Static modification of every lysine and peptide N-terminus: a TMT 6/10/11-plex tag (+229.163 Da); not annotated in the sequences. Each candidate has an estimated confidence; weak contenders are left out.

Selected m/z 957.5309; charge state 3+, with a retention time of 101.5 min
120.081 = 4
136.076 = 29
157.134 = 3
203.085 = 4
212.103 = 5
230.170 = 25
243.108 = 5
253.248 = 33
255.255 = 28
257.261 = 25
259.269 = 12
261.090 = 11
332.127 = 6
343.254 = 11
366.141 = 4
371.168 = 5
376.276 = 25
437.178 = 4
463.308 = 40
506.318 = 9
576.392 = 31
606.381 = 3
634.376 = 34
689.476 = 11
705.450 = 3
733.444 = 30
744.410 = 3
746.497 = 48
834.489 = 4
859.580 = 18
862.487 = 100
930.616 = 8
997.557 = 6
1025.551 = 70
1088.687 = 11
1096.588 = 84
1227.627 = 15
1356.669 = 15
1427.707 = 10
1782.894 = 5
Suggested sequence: LYQVEYAMEAIGNAGTAIGILSK (confidence 99%)
Chemical formula: C124[13C]8H214N28[15N]2O38S
Theoretical neutral mass: 2869.5665 Da
Cleavages seen: 18 of 22
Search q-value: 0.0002
Measured neutral mass: 2869.571 Da
Fragment annotation:
136.076 → imm. Y
203.085 → internal-AM
230.170 → tag ion
243.108 → internal-GNA
261.090 → internal-ME
332.127 → internal-AME
343.254 → b1
376.276 → y1
463.308 → y2
506.318 → b2
576.392 → y3
606.381 → a3
634.376 → b3
689.476 → y4
705.450 → a4
733.444 → b4
746.497 → y5
834.489 → a5
859.580 → y6
862.487 → b5
930.616 → y7
997.557 → a6
1025.551 → b6
1088.687 → y9
1096.588 → b7
1227.627 → b8
1356.669 → b9
1427.707 → b10
1782.894 → b14

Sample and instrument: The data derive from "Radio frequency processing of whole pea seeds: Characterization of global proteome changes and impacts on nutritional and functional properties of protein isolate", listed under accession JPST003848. The sample under study is from Lathyrus oleraceus subsp. oleraceus. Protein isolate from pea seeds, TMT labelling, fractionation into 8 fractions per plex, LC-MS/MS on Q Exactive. Sample details: material: seed protein isolate. Protease for the digest: trypsin. MS used: Q Exactive.